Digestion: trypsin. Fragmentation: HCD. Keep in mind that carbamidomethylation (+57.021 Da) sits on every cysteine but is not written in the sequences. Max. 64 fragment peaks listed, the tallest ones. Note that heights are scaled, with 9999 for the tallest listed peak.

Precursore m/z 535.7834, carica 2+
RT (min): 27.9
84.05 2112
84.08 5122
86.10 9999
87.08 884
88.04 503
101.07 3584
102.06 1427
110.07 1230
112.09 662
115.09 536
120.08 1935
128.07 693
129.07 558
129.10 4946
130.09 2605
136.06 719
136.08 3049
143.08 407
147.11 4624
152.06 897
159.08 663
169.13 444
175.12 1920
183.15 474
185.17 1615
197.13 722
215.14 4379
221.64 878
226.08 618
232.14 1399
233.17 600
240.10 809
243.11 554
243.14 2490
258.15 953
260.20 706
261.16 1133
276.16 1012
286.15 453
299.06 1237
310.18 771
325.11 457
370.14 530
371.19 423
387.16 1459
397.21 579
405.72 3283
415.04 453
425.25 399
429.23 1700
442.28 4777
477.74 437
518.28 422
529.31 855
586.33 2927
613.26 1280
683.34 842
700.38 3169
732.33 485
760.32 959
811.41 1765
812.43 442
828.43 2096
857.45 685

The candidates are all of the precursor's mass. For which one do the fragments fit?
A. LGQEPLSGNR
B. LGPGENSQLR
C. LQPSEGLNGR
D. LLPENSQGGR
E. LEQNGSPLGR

E

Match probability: 0.99
Peak labels:
m/z 84.05: immonium E-H2O
m/z 86.10: immonium L/I
m/z 101.07: immonium Q
m/z 102.06: immonium E
m/z 112.09: immonium R-NH3
m/z 175.12: y(1)
m/z 215.14: a(2)
m/z 232.14: y(2)
m/z 243.11: int. QN
m/z 243.14: b(2)
m/z 371.19: b(3)
m/z 387.16: int. QNGS
m/z 405.72: y(8)-H2O^2
m/z 425.25: y(4)-NH3
m/z 442.28: y(4)
m/z 529.31: y(5)
m/z 586.33: y(6)
m/z 683.34: y(7)-NH3
m/z 700.38: y(7)
m/z 811.41: y(8)-NH3
m/z 828.43: y(8)